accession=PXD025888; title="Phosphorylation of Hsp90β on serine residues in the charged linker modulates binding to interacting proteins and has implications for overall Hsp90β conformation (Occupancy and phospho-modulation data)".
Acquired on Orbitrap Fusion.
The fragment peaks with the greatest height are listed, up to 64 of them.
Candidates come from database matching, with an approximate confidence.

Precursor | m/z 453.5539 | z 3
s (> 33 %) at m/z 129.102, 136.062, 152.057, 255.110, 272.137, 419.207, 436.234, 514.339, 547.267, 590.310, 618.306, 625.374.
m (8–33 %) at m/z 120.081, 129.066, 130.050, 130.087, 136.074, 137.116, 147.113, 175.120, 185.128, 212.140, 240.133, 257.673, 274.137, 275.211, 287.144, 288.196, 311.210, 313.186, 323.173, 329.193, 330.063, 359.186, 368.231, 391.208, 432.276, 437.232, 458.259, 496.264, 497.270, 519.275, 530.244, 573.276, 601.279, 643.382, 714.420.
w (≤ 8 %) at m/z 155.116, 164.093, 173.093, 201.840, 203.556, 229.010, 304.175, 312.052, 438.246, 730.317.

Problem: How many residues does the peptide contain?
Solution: Length: 11 residues.

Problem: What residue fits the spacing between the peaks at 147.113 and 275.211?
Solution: They sit 128.098 apart, and that matches lysine (K) (residue mass 128.095).

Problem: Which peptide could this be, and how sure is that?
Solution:
1) DRFQAEGS[Phospho]LKK (confident, 99%)

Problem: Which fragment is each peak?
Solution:
- 120.081: imm(F)
- 129.102: y1-H2O
- 130.087: y1-NH3
- 147.113: y1
- 255.110: b2-NH3
- 257.673: y5-H3PO4++
- 272.137: b2
- 274.137: b4++
- 275.211: y2
- 391.208: a3
- 419.207: b3
- 514.339: y5-H3PO4
- 519.275: a4
- 530.244: b4-NH3
- 547.267: b4
- 590.310: a5
- 601.279: b5-NH3
- 618.306: b5
- 643.382: y6-H3PO4
- 714.420: y7-H3PO4
- 730.317: b6-NH3

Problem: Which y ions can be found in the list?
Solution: y1 and y2.

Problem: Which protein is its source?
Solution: Cell division cycle 7-related protein kinase (CDC7, O00311), residues 20 to 30.